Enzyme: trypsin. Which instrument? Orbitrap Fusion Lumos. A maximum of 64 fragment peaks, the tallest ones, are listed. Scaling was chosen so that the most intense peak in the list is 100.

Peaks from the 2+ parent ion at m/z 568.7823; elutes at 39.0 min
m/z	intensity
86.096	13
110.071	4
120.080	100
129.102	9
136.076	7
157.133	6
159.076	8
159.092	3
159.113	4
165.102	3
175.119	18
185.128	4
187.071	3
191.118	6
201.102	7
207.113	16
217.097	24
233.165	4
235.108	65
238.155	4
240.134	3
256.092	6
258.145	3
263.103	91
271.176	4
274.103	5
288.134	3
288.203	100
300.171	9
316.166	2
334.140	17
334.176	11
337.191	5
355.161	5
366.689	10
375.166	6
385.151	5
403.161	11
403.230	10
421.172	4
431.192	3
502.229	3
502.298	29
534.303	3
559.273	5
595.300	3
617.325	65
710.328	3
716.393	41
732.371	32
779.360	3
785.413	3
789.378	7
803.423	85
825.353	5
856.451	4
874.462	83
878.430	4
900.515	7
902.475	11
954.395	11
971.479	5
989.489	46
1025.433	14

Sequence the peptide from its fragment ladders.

A neutral mass of 1135.550 Da follows from the precursor at m/z 568.7823 with charge 2+.

y ions in order from the C-terminus, measured from water plus a proton (19.018):
y1 175.119: +156.101 = R
y2 288.203: +113.084 = L/I
y3 403.230: +115.027 = D
y4 502.298: +99.068 = V
y5 617.325: +115.027 = D
y6 716.393: +99.068 = V
y7 803.423: +87.030 = S
y8 874.462: +71.039 = A
y9 989.489: +115.027 = D
The last y ion falls 147.07 short of MH+, which corresponds to F

b ions: N-terminus first, starting mass one proton (1.007):
b2 263.103: +262.096 = tentatively D + F, or M + M, order unknown
b3 334.140: +71.037 = A
b4 421.172: +87.032 = S

Sequence matched: FDASVDVDIR (theoretical mass 1135.551 Da). The ladders do not distinguish L from I.

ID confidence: almost certain, 99%
Ion assignments:
175.119,y1 +R
288.203,y2 +I
403.230,y3 +D
502.298,y4 +V
617.325,y5 +D
716.393,y6 +V
803.423,y7 +S
874.462,y8 +A
989.489,y9 +D
263.103,b2 +FD
334.140,b3 +A
421.172,b4 +S
271.176,y2-NH3
785.413,y7-H2O
856.451,y8-H2O
971.479,y9-H2O
403.161,b4-H2O
502.229,b5-H2O
235.108,a2
159.076,int AS
187.071,int DA
240.134,int ASV-H2O
256.092,int DAS-H2O
258.145,int ASV
274.103,int DAS
86.096,L/I immonium
120.080,F immonium